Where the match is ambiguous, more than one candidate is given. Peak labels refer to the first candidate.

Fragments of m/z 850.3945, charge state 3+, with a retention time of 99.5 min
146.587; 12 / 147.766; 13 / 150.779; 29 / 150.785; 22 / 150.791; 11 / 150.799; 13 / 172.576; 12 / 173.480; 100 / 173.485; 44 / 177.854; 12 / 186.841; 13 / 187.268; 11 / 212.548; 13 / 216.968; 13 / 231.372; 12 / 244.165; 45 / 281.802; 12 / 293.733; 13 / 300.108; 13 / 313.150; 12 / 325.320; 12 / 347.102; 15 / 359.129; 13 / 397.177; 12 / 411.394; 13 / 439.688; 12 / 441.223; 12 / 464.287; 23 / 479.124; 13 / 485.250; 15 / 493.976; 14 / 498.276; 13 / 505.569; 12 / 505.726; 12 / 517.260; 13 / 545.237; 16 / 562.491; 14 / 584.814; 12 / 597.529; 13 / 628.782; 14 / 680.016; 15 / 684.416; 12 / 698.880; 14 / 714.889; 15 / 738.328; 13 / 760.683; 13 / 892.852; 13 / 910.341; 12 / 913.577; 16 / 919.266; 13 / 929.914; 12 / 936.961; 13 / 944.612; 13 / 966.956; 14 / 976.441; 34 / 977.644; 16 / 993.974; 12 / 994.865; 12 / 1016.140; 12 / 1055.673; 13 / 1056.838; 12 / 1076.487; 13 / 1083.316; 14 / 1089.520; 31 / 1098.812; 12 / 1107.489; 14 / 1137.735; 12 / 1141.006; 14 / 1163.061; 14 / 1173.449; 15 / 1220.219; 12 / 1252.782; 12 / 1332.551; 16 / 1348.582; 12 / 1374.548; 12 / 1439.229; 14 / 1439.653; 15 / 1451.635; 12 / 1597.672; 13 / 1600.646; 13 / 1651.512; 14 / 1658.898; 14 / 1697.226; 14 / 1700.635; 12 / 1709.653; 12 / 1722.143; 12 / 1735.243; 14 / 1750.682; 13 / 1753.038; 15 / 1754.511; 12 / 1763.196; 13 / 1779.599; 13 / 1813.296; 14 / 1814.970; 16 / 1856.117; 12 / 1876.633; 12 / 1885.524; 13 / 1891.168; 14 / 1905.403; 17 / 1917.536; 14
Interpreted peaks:
y2 244.17
y5 517.26
b5 545.24
y9 976.44
y19-H2O 2+ 993.97
y10 1089.52
Suggested sequence: LDQGMTPSQASC[Carbamidomethyl]ALLDAC[Carbamidomethyl]LASDPK, probability 0.60
Measured neutral mass: 2548.162 Da

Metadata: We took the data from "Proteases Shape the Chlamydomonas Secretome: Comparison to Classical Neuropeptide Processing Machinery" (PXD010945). The sample analysed here came from Chlamydomonas reinhardtii. Cleavage enzyme: trypsin. Spectra from Orbitrap Fusion, fragmentation method HCD.